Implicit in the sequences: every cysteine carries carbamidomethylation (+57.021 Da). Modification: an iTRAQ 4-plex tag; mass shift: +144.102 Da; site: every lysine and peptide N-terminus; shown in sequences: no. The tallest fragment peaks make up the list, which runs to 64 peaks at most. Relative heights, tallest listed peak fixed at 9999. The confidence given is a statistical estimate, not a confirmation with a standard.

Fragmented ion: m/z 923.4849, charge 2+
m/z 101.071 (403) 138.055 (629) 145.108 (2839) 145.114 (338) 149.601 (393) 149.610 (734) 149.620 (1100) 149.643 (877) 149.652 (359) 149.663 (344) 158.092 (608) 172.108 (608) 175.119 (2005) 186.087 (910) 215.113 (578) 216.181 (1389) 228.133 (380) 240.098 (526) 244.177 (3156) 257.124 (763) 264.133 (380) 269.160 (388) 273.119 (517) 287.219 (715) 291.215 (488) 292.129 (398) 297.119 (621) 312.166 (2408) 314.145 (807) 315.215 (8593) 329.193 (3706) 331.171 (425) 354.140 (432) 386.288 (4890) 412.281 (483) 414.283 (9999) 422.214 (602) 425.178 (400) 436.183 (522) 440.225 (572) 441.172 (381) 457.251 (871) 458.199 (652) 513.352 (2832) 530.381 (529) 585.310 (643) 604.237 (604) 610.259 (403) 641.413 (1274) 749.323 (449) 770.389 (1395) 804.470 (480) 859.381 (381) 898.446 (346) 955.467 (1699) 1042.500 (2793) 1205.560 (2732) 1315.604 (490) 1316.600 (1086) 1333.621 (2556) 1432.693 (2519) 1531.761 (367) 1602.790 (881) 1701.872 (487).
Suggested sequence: VAVVQYSGQGQQQPGR (high)
Chemical formula: C76[13C]3H128N25[15N]O25 | Calculated monoisotopic mass: 1844.9615 Da | Backbone bonds with an ion: 13 of 15 | From protein: Collagen alpha-1(VI) chain (Col6a1, Q04857) | Order taken from the database: G10-Q11, P14-G15
Peak assignments: Imm-Q (101.071), tag ion (145.108), y1-NH3 (158.092), y1 (175.119), int GQ (186.087), y2-NH3 (215.113), a1 (216.181), int VQ (228.133), b1 (244.177), int QQ (257.124), int QY-CO (264.133), int SGQ (273.119), a2 (287.219), int QY (292.129), y3-NH3 (312.166), int QGQ (314.145), b2 (315.215), y3 (329.193), a3 (386.288), b3 (414.283), int QYSG (436.183), y4-NH3 (440.225), y4 (457.251), b4 (513.352), y5 (585.310), b5 (641.413), y7 (770.389), b6 (804.470), y8 (898.446), y9 (955.467), y10 (1042.500), y11 (1205.560), y12-H2O (1315.604), y12-NH3 (1316.600), y12 (1333.621), y13 (1432.693), y14 (1531.761), y15 (1602.790)

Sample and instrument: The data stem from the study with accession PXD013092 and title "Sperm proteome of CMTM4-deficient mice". The sample was taken from Mus musculus. Experimental condition: material: sperm; itraq mix: Cmtm4 knockout and wild type. Digestion was done with trypsin. Spectra were acquired on Q Exactive.